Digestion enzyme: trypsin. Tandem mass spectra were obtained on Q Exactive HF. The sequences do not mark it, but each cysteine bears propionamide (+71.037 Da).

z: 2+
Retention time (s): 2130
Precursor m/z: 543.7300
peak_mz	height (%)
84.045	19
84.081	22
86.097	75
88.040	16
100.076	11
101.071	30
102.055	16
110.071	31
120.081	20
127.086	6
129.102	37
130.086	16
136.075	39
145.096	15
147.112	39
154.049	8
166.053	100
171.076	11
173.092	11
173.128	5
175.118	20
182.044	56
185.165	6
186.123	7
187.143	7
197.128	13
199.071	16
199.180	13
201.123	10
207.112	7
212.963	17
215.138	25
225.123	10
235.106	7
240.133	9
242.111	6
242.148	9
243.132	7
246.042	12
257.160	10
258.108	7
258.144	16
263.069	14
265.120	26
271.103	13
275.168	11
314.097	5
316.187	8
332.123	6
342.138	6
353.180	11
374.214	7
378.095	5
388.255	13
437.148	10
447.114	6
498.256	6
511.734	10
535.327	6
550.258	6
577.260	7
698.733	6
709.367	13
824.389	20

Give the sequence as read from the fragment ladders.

The precursor has m/z 543.7300 and charge 2+, which gives a neutral mass of 1085.445 Da.

For the y series, read from the C-terminus and start from water plus a proton (19.018):
y1 147.112: +128.094 = K
y2 275.168: +128.056 = Q
y3 388.255: +113.087 = L/I
y4 535.327: +147.072 = F
y5 709.367: +174.040 = C(+71.04)
y6 824.389: +115.022 = D
From the last y ion to the intact peptide (MH+): 262.06 = a gap (could be D + M(+15.99), or M + M, in either order)

For the b series, read from the N-terminus and start from a proton (1.007):
b2 263.069: +262.062 = a gap (could be D + M(+15.99), or M + M, in either order)
b3 378.095: +115.026 = D

Partial sequence: <gap 262.062>DCFLQK. Read L as L or I.

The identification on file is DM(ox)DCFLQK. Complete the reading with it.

- DM(ox): calculated 262.062, observed 262.062
Calculated mass 1085.452 Da; observed 1085.445 Da.

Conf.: 90%
Peak assignments:
y1 147.112
y2 275.168
y3 388.255
y4 535.327
y5 709.367
y6 824.389
b2 263.069
b3 378.095
y1-H2O 129.102
y1-NH3 130.086
y2-H2O 257.160
y2-NH3 258.144
b2-CH4SO 199.071
b3-CH4SO 314.097
a1 88.040
prec-CH4SO 2+ 511.734
DCF internal 437.148
Imm-Q-NH3 84.045
Imm-K-NH3 84.081
Imm-L/I 86.097
Imm-Q 101.071
Imm-F 120.081